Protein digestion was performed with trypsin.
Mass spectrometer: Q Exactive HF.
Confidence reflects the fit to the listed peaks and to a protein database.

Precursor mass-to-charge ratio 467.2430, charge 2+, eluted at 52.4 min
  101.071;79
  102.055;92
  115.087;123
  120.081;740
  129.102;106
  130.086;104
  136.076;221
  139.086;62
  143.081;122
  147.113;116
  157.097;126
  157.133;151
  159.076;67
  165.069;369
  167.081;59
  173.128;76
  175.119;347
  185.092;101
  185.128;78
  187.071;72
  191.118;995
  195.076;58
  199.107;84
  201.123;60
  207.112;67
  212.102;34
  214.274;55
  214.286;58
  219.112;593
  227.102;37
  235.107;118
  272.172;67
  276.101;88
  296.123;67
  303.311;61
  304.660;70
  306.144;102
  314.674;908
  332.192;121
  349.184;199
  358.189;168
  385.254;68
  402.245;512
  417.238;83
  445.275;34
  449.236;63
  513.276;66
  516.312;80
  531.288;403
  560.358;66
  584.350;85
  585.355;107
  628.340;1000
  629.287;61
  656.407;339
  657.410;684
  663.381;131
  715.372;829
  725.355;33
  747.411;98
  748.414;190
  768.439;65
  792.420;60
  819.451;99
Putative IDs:
* AFSPEGGLR: 99%
PTMs: none
Calculated monoisotopic mass: 932.4716 Da
Backbone bonds with an ion: 5 of 8
Neutral mass: 932.471 Da
Peaks accounted for: 628.34 y(6), 191.12 a(2), 314.67 y(6)++, 715.37 y(7), 120.08 imm F, 219.11 b(2), 402.25 y(4), 531.29 y(5), 175.12 y(1), 349.18 y(7)-H2O++, 358.19 y(7)++, 157.10 internal-SP-CO, 235.11 internal-FS, 306.14 b(3), 185.09 internal-SP, 102.06 imm E, 199.11 internal-PE-CO, 187.07 internal-EG, 207.11 internal-FS-CO, 159.08 internal-EG-CO, 513.28 y(5)-H2O, 167.08 internal-SP-H2O, 227.10 internal-PE